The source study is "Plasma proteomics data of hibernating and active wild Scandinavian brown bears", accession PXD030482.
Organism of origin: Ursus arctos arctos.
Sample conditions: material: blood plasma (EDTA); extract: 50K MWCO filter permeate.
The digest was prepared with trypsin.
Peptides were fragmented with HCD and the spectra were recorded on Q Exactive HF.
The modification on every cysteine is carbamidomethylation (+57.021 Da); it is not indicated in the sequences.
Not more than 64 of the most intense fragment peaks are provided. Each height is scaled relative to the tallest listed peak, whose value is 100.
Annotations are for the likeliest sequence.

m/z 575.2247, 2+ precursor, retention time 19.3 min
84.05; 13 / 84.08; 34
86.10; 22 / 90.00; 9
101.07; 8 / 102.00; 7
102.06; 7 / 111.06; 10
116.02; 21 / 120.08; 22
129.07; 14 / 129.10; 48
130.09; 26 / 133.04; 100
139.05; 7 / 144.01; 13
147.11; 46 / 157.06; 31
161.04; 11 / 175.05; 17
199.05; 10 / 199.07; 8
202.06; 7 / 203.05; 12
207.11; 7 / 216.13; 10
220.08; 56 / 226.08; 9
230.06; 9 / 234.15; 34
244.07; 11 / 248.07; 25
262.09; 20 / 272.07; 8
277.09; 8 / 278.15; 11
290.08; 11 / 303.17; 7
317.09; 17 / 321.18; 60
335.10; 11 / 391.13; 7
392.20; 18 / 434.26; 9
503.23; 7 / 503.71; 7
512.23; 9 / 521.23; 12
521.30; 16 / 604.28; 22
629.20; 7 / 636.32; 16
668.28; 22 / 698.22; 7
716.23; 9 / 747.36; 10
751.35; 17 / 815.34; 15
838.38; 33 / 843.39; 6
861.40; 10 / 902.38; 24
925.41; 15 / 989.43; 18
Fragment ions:
147.11: y(1) +K
278.15: y(2) +M
392.20: y(3) +N
521.23: y(4) +E
668.28: y(5) +M[Oxidation]
815.34: y(6) +F
902.38: y(7) +S
248.07: b(2) +CS
335.10: b(3) +S
629.20: b(5) +FM[Oxidation]
129.10: y(1)-H2O
130.09: y(1)-NH3
503.23: y(4)-H2O
604.28: y(5)-CH4SO
751.35: y(6)-CH4SO
838.38: y(7)-CH4SO
925.41: y(8)-CH4SO
230.06: b(2)-H2O
317.09: b(3)-H2O
133.04: a(1)
220.08: a(2)
391.13: int M[Oxidation]EN
84.05: imm. E-H2O
84.08: imm. K-NH3
102.06: imm. E
120.08: imm. F
Possible peptides:
1. CSSFM[Oxidation]ENMK 99%
Modified residues: oxidation on M5
Chemical formula: C45H72N12O17S3
Share of listed intensity explained: 55%
Cleavages seen: 7 of 8
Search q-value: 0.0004
Observed mass: 1148.435 Da
Order not shown by the fragments: C1-S2